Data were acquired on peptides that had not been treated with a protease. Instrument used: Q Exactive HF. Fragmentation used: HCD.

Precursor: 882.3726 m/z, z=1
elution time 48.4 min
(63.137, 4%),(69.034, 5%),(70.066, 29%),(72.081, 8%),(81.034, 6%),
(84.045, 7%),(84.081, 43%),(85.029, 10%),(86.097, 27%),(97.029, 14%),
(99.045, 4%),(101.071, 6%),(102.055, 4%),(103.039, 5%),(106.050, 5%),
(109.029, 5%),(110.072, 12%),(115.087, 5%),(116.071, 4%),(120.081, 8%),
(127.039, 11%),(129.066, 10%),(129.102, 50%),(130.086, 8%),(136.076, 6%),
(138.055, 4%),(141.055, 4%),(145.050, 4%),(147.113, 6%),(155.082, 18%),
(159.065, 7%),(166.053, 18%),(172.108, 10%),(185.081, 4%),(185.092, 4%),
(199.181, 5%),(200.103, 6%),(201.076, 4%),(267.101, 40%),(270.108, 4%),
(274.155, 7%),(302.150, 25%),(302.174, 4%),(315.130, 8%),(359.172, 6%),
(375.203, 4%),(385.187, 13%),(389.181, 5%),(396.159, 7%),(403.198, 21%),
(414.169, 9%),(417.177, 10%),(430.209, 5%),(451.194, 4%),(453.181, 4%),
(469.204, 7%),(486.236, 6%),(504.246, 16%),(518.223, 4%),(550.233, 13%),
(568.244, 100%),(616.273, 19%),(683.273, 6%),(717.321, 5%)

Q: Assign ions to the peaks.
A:
mz,ion
166.053,y1
267.101,y2
414.169,y3
568.244,y5
683.273,y6
129.066,b2
200.103,b3
315.130,b4
469.204,b6
616.273,b7
717.321,b8
102.055,y1-CH4SO
396.159,y3-H2O
453.181,y4-H2O
504.246,y5-CH4SO
550.233,y5-H2O
451.194,b6-H2O
101.071,a2
172.108,a3
155.082,int(PG)
270.108,int(DPG)
302.150,int(PGF)
403.198,int(PGFT)
417.177,int(DPGF)
70.066,Imm-P
120.081,Imm-F

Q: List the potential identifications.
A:
1. GAADPGFTM[Oxidation] 0.99

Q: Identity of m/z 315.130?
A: Ion b4 is the peak at m/z 315.130: the first 4 residues (GAAD), charge 1+.

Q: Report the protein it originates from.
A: Leucine-rich repeat and calponin homology domain-containing protein 2 (LRCH2, Q5VUJ6), residues 627 to 635.

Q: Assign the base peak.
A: The ion observed at m/z 568.244 is y5. It represents the last 5 residues (PGFTM), charge 1+.

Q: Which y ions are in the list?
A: y1, y2, y3, y5 and y6.